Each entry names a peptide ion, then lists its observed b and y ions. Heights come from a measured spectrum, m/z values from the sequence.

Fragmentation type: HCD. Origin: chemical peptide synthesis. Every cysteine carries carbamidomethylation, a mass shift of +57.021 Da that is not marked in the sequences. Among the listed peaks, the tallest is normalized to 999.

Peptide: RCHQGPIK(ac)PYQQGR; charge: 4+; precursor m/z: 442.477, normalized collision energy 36
175.119 250 y1
227.603 40 b3++
232.140 240 y2
291.632 190 b4++
317.139 80 b2
320.143 999 b5++
360.199 529 y3
368.669 500 b6++
374.690 20 y6++
425.211 779 b7++
454.198 529 b3
488.258 869 y4
510.264 390 b8++
582.257 310 b4
639.278 749 b5
651.321 310 y5
748.374 749 y6
849.415 270 b7
1019.520 40 b8

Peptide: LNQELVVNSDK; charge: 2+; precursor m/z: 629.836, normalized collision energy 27
147.113 190 y1
228.134 340 b2
349.172 70 y3
356.193 250 b3
463.215 280 y4
485.235 230 b4
516.272 180 y9++
562.283 529 y5
598.320 170 b5
661.352 500 y6
774.436 509 y7
903.478 919 y8
1031.537 999 y9

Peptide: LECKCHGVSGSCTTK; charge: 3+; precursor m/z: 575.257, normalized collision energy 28
147.113 40 y1
243.134 260 b2
248.160 20 y2
349.208 20 y3
403.165 30 b3
414.678 80 b6++
443.189 130 b7++
492.723 180 b8++
509.239 20 y4
517.240 40 y10++
536.239 30 b9++
596.271 20 y5
597.255 80 y11++
653.292 90 y6
661.303 100 y12++
688.281 20 b12++
691.290 20 b5
738.805 20 b13++
740.324 440 y7
741.318 999 y13++
789.329 40 b14++
805.840 300 y14++
828.349 20 b6
839.393 80 y8
885.371 10 b7
896.414 190 y9

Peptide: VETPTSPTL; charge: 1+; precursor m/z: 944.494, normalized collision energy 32
229.118 190 b2
233.150 160 y2
330.166 140 b3
330.202 999 y3
417.234 340 y4
427.219 40 b4
518.282 20 y5
528.266 50 b5
615.335 729 y6
716.383 260 y7